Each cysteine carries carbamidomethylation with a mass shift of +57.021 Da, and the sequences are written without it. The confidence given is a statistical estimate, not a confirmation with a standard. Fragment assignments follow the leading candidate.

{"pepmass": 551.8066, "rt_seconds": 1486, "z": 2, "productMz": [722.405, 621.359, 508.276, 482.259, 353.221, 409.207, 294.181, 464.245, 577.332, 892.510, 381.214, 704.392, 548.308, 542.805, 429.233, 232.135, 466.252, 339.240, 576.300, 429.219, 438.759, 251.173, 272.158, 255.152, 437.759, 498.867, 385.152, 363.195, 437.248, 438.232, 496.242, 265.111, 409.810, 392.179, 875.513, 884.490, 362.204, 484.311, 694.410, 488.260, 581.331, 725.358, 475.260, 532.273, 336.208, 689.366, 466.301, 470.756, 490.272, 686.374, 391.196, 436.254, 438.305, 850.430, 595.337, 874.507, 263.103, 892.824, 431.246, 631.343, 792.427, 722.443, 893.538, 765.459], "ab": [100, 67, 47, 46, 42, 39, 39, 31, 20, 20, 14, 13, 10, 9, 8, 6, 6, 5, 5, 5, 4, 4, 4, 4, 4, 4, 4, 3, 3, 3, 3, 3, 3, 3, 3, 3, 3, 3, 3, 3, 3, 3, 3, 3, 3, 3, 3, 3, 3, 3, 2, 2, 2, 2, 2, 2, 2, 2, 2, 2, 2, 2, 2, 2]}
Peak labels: 294.18 = y2 +FK, 409.21 = y3 +D, 508.28 = y4 +V, 621.36 = y5 +L, 722.41 = y6 +T, 892.51 = y8 +GL, 381.21 = b4, 482.26 = b5 +T, 595.34 = b6 +L, 694.41 = b7 +V, 391.20 = y3-H2O, 392.18 = y3-NH3, 704.39 = y6-H2O, 874.51 = y8-H2O, 464.25 = b5-H2O, 577.33 = b6-H2O, 542.81 = p-H2O^2, 263.10 = DF internal, 272.16 = GLT internal, 429.23 = TLVD internal
Candidate: [Gln->pyro-Glu]-QVGLTLVDFK - firm, 99%
Modified residues: cyclisation to pyroglutamate on the N-terminus
Elemental formula: C52H83N11O15
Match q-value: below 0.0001
Protein: Phosphoribosylaminoimidazole-succinocarboxamide synthase (purC, B2UP00)
Protein's organism: Akkermansia muciniphila
Order not shown by the fragments: Q1-V2, G3-L4, F9-K10

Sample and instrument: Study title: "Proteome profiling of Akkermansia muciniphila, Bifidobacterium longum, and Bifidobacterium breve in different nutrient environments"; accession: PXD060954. Taxon: Akkermansia muciniphila ATCC BAA-835. The sample: strain: ATCC BAA-835; treatment: monoculture; medium: BHI base medium; material: cell pellet; time: 24 h. The proteins had been digested by trypsin. Data were collected on timsTOF Pro.